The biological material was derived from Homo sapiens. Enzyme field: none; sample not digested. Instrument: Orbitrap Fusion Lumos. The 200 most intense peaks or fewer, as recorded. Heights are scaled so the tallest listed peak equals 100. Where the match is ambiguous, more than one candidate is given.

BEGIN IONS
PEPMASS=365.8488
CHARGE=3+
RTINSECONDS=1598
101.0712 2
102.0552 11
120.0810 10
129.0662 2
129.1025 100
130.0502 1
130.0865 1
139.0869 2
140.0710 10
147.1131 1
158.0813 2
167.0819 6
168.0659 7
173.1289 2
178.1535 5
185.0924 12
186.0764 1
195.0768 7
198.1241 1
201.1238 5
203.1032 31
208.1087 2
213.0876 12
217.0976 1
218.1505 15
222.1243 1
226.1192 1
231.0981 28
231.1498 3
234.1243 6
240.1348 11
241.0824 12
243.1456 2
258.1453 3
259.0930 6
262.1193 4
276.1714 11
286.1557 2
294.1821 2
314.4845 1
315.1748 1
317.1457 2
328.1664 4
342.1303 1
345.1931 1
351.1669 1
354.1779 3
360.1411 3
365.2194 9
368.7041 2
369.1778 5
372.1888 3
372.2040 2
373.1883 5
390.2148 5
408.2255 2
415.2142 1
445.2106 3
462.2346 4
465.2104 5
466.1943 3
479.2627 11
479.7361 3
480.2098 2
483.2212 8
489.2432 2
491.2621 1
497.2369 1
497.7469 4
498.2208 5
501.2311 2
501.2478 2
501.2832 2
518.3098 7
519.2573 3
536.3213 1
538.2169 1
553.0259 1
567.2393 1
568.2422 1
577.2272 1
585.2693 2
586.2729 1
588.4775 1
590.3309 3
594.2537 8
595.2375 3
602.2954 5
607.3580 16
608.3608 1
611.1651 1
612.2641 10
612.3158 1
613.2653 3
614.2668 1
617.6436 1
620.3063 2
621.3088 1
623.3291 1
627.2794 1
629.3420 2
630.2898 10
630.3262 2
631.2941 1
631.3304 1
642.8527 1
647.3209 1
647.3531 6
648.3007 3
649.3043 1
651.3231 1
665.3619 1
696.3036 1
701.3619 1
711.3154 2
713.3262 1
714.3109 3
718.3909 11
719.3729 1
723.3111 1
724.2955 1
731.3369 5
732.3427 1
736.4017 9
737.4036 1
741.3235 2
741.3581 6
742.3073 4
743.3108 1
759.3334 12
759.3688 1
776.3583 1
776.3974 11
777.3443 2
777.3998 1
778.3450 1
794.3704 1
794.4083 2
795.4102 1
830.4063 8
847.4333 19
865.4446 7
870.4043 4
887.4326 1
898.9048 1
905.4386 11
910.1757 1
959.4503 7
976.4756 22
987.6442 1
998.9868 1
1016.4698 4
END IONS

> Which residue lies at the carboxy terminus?
Alanine, symbol A.

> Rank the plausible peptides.
TEEEKNFKA - 99%

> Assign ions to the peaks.
E immonium 102.0552
F immonium 120.0810
y2-NH3 201.1238
a2 203.1032
b2-H2O 213.0876
y2 218.1505
b2 231.0981
y4 2+ 240.1348
b3-H2O 342.1303
internal EKN-H2O 354.1779
b3 360.1411
y6 2+ 368.7041
internal EKN 372.1888
internal KNF 390.2148
y4-NH3 462.2346
y4 479.2627
y8 2+ 497.7469
internal EEKN 501.2311
internal KNFK 518.3098
internal EKNF 519.2573
y5-NH3 590.3309
y5 607.3580
y5 13C 608.3608
y6-H2O 718.3909
y6-NH3 719.3729
y6 736.4017
y6 13C 737.4036
y7-H2O 847.4333
y7 865.4446
y8-H2O 976.4756

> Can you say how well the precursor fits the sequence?
The calculated m/z is 365.8487, so the error is +0.2 ppm.

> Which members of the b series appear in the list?
b2 and b3.

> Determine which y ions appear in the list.
y2, y4, y5, y6, y7 and y8.

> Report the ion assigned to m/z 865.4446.
The signal at m/z 865.4446 corresponds to y7, namely the last 7 residues (EEKNFKA), charge 1+.